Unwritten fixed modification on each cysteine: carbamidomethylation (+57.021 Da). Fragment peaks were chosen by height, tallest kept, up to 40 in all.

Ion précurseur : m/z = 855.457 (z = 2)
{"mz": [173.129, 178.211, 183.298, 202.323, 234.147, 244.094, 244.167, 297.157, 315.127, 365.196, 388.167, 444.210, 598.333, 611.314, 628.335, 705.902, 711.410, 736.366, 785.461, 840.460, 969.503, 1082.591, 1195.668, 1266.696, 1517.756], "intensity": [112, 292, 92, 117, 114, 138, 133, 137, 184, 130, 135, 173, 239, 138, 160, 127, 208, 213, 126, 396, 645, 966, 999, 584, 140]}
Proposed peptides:
1) LSNEALLEELNHISK, probability 99%
Modifications: none; Chemical formula: C74H124N20O26; Matched intensity: 77%; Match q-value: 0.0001; From protein: Centrosomin isoform X1 (LOC113501081, A0A7E5WBV2); Location: 436-450; Order not fixed by the main ion series: L1-E4, N11-I13, S14-K15
Annotated peaks: a2 (173.129), y2 (234.147), NE internal (244.094), b3-H2O (297.157), LNH internal (365.196), b4 (444.210), y5 (598.333), b6-NH3 (611.314), b6 (628.335), y6 (711.410), y7 (840.460), y8 (969.503), y9 (1082.591), y10 (1195.668), y11 (1266.696)

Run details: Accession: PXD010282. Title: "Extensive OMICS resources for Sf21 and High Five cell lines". Species in the dataset: Spodoptera frugiperda and Trichoplusia ni. The sample: strain: High Five; material: cells; extract: tryptic peptides, high pH reversed-phase prefractionated; method: MaxQuant Andromeda peak list, HCD FTMS. Enzyme: trypsin. Where isotope peaks gave a fragment's charge, it was converted to its singly charged m/z.